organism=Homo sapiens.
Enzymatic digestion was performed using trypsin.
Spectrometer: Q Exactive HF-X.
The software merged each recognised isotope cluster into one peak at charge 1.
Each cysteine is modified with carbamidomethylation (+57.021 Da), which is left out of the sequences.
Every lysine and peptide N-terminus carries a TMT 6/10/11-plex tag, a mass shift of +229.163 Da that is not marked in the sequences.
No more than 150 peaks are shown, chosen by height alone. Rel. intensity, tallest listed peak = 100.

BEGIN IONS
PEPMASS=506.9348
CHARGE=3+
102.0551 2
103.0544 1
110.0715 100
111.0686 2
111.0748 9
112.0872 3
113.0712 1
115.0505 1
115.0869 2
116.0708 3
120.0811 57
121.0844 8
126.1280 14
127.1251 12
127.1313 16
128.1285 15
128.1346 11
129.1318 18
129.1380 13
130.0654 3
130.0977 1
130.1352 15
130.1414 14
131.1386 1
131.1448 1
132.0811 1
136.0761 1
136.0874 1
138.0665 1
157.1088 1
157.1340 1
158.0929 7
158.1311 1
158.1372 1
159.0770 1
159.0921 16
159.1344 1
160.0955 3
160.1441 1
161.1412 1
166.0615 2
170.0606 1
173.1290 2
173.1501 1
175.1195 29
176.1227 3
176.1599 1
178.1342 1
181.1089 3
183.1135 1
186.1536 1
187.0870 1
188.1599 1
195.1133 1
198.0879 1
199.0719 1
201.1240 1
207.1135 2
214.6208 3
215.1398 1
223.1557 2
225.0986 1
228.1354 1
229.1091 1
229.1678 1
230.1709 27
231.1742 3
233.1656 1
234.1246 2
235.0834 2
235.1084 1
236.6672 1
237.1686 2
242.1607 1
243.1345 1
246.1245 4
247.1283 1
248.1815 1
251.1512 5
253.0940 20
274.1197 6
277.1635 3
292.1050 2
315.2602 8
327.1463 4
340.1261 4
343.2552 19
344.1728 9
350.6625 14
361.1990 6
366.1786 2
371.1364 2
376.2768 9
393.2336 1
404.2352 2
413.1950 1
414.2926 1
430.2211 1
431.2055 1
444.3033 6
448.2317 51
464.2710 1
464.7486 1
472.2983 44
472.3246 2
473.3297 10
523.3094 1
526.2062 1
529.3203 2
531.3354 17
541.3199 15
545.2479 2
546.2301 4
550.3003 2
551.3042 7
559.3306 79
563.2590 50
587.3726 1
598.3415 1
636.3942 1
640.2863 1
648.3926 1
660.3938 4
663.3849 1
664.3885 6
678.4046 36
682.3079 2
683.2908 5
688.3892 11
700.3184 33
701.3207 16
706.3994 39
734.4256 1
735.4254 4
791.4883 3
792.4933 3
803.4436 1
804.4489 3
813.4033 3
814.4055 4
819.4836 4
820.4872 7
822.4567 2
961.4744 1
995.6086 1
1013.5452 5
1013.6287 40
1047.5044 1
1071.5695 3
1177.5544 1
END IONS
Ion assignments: y1+ +R at 175.1195; y2+ +W at 361.1990; y3+ +S at 448.2317; y4+ +D at 563.2590; y5+ +H at 700.3184; y5++ at 350.6625; y6+ +L at 813.4033; y8+ +SF at 1047.5044; b1+ +L at 343.2552; b2+ +E at 472.2983; b3+ +S at 559.3306; b4+ +F at 706.3994; b5+ +L at 819.4836; b7+ +HD at 1071.5695; y1-H2O+ at 157.1088; y1-NH3+ at 158.0929; y2-NH3+ at 344.1728; y3-H2O+ at 430.2211; y3-NH3+ at 431.2055; y4-H2O+ at 545.2479; y4-NH3+ at 546.2301; y5-H2O+ at 682.3079; y5-NH3+ at 683.2908; b3-H2O+ at 541.3199; b4-H2O+ at 688.3892; a1+ at 315.2602; a2+ at 444.3033; a3+ at 531.3354; a4+ at 678.4046; a5+ at 791.4883; internal-SF-CO at 207.1135; internal-LH-CO at 223.1557; internal-HD-CO at 225.0986; internal-SF at 235.1084; internal-SW-CO at 246.1245; internal-LH at 251.1512; internal-HD at 253.0940; internal-SW at 274.1197; internal-HDS at 340.1261; internal-LHD at 366.1786; internal-HDSW at 526.2062; imm E at 102.0551; imm H at 110.0715; imm R-NH3 at 112.0872; imm F at 120.0811; imm W at 159.0921; tag ion at 230.1709; reporter ion at 126.1280; reporter ion at 127.1251; reporter ion at 127.1313; reporter ion at 128.1285; reporter ion at 128.1346; reporter ion at 129.1318; reporter ion at 129.1380; reporter ion at 130.1352; reporter ion at 130.1414; reporter ion at 131.1386; reporter ion at 131.1448; imm H iso1 at 111.0748; imm F iso1 at 121.0844; imm W iso1 at 160.0955; y1+ iso1 at 176.1227; tag ion iso1 at 231.1742; internal-SW-CO iso1 at 247.1283; y5+ iso1 at 701.3207; a5+ iso1 at 792.4933
First choice: LESFLHDSWR
Match confidence: 99%
Elemental formula: C67[13C]4H104N17[15N]O19; Precursor mass error: -0.3 ppm; Explained intensity: 83%; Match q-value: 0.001; Protein match: Ribosomal protein uL30-like (RPL7L1, Q6DKI1); Position in protein: 61-70